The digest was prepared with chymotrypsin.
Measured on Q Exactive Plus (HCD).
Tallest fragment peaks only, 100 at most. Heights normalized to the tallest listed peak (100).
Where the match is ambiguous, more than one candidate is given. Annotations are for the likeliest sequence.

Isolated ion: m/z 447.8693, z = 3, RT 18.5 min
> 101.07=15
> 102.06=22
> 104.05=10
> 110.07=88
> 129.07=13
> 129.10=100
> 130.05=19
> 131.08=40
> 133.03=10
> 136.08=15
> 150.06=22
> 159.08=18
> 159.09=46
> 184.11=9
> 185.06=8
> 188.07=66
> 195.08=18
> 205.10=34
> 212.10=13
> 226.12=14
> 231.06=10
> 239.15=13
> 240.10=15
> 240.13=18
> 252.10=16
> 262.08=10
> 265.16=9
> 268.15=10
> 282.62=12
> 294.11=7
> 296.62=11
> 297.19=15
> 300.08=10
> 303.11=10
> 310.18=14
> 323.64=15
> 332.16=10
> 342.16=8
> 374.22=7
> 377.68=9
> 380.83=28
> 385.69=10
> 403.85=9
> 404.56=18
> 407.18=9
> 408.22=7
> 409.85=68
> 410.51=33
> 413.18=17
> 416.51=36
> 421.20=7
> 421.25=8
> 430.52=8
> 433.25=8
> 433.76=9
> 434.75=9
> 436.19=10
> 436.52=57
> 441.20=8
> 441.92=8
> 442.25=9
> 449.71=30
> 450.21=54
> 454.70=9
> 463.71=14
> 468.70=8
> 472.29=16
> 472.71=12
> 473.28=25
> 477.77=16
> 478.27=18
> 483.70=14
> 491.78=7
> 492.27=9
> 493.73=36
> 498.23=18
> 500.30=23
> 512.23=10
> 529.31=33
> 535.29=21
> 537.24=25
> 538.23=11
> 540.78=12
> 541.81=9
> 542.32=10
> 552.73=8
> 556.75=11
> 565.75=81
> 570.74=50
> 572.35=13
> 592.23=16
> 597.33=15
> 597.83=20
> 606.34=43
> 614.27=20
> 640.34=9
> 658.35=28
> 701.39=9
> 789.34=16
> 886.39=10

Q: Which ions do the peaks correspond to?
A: {"imm. E": 102.06, "imm. H": 110.07, "imm. W": 159.09, "a2": 184.11, "b2-17": 195.08, "y1": 205.10, "b2": 212.10, "b3-17": 252.10, "y2": 342.16, "y7^2": 385.69, "y12^3": 409.85, "y8-18^2": 441.20, "y8^2": 450.21, "b10-17^2": 463.71, "y9^2": 493.73, "y10^2": 537.24, "y11-18^2": 556.75, "y11^2": 565.75, "y6": 614.27}

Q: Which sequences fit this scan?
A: NPGSSERGSAGHW
ID confidence: 99%